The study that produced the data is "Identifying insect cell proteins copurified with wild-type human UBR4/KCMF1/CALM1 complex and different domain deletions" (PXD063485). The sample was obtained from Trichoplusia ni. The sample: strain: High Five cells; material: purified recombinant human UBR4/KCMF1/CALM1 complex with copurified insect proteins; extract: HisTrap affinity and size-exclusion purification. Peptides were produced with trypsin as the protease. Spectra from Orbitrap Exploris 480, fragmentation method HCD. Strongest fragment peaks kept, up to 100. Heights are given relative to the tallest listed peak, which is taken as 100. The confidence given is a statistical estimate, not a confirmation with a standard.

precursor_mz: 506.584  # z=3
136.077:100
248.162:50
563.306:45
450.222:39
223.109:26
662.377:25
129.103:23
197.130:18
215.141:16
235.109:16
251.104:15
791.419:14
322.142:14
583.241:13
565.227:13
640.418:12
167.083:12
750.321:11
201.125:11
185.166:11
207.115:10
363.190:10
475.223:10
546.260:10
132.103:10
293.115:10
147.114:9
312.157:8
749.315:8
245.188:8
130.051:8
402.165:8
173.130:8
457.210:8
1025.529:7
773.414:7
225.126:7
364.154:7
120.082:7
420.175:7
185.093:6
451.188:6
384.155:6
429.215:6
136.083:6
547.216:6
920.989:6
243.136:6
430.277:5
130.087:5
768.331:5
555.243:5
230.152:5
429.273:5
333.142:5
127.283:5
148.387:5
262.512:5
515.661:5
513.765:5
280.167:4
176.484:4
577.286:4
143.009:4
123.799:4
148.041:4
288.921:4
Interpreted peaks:
129.103: y1-H2O
130.087: y1-NH3
136.077: imm Y
147.114: y1
173.130: internal-IS-CO
201.125: internal-IS
207.115: internal-YA-CO
215.141: a2
223.109: internal-SY-CO
225.126: b2-H2O
230.152: y2-H2O
235.109: internal-YA
243.136: b2
248.162: y2
251.104: internal-SY
293.115: internal-YE
312.157: b3-H2O
322.142: internal-SYA
363.190: y3
364.154: internal-AYE
450.222: y4
475.223: b4-H2O
546.260: b5-H2O
563.306: y5
662.377: y6
773.414: y7-H2O
791.419: y7
1025.529: y9
Matches:
* EISYAYEVLSDTK (very high, 99%)
Mods: none
Molecular formula: C68H104N14O25
Cleavages seen: 9 of 12
Species: Trichoplusia ni
Measured neutral mass: 1516.730 Da